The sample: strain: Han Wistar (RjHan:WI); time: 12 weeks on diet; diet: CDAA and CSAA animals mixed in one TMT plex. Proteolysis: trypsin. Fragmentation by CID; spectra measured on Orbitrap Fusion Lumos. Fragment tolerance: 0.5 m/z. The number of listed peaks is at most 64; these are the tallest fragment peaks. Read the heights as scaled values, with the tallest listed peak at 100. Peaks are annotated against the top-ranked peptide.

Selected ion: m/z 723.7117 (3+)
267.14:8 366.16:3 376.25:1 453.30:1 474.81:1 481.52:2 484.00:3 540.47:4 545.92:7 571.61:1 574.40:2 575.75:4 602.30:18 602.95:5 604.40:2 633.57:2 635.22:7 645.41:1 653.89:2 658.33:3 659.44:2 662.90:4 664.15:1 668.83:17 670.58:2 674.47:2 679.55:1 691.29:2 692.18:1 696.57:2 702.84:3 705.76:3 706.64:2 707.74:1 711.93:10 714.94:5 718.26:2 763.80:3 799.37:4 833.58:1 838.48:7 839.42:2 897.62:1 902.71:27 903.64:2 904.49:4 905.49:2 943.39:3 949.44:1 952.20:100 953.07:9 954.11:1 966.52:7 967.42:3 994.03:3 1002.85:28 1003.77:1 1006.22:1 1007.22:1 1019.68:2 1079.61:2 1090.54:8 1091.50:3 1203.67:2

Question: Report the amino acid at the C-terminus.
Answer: M, methionine.

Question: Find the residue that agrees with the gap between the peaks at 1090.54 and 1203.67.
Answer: Measured gap 113.13 versus residue mass 113.08: a match to leucine or isoleucine (L/I).

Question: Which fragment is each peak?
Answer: y2+ 267.14, y3+ 366.16, y5+ 838.48, y6+ 966.52, y6++ 484.00, y7+ 1079.61, y7++ 540.47, y9++ 633.57, y10++ 668.83, b3+ 604.40, b6+ 904.49, b8+ 1090.54, b8++ 545.92, b9+ 1203.67, b9++ 602.30, b12++ 902.71, b13++ 952.20, b14++ 1002.85, b11-H2O++ 714.94, y5+ 13C 839.42, b6+ 13C 905.49, y6+ 13C 967.42, b8+ 13C 1091.50

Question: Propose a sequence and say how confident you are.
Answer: (+229.16)-NFINDAGEIQDK(+229.16)VTM(+15.99)
ID confidence: firm, 99%

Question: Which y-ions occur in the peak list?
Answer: y2, y3, y5, y6, y7, y9 and y10.

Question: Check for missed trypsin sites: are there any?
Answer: The sequence shows 1: after K12.